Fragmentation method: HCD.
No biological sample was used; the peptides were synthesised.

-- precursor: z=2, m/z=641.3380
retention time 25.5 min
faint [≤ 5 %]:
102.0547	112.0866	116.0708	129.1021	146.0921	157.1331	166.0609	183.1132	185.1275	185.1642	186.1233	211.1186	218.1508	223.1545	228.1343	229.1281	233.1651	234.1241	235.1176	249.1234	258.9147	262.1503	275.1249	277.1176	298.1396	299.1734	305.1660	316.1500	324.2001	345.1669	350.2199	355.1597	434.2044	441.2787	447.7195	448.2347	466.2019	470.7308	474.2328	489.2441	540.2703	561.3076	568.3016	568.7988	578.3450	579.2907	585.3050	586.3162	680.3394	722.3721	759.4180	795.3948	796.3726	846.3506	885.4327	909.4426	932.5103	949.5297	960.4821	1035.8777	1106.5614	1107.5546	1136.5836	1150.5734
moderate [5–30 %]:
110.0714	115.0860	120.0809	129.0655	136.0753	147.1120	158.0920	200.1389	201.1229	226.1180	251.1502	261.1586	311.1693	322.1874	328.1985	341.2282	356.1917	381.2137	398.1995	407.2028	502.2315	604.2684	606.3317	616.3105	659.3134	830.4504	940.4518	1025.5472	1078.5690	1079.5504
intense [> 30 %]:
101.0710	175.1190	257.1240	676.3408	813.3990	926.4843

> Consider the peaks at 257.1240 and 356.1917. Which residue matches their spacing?
Between the peaks lies a gap of 99.0677, matching valine (V), for which the residue mass is 99.0684.

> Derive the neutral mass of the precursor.
With 1.00728 as the proton mass, (m/z − 1.00728) × 2 = 1280.661 Da.

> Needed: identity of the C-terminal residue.
Arginine, i.e. R.

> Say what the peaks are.
175.12 y1 +R, 322.19 y2 +F, 579.29 y4 +QE, 676.34 y5 +P, 813.40 y6 +H, 407.20 y6^2, 926.48 y7 +I, 1025.55 y8 +V, 129.07 b2 +GA, 257.12 b3 +Q, 356.19 b4 +V, 606.33 b6 +IH, 960.48 b9 +PQE, 1107.55 b10 +F, 158.09 y1-NH3, 434.20 y3-NH3, 659.31 y5-NH3, 795.39 y6-H2O, 796.37 y6-NH3, 398.20 y6-H2O^2, 1136.58 y9-NH3, 568.30 y9-H2O^2, 568.80 y9-NH3^2, 101.07 a2, 229.13 a3, 328.20 a4, 200.14 int QV-CO, 223.15 int IH-CO, 226.12 int PQ, 228.13 int QV, 235.12 int HP, 249.12 int EF-CO, 251.15 int IH, 277.12 int EF, 299.17 int AQV, 350.22 int VIH, 355.16 int PQE, 502.23 int PQEF, 102.05 imm E, 110.07 imm H, 112.09 imm R-NH3, 120.08 imm F

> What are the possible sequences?
GAQVIHPQEFR (confident)

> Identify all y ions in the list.
y1, y2, y4, y5, y6, y7 and y8.